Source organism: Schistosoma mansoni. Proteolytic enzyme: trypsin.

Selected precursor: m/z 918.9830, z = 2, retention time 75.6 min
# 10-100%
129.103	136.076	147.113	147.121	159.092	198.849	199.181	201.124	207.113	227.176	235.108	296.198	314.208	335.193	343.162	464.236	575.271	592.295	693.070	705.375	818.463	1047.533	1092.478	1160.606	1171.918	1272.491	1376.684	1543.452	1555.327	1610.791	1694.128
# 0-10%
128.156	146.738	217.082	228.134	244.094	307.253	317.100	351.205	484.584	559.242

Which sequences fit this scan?
IISFSELNDIIQETSK
Conf.: 0.99

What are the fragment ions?
147.113: y1, 335.193: y3, 464.236: y4, 592.295: y5, 705.375: y6, 818.463: y7, 1047.533: y9, 1376.684: y12, 1610.791: y14, 227.176: b2, 314.208: b3, 129.103: y1-H2O, 575.271: y5-NH3, 296.198: b3-H2O, 199.181: a2, 201.124: int(IS), 207.113: int(SF-CO), 217.082: int(SE), 228.134: int(LN), 235.108: int(SF), 343.162: int(LND)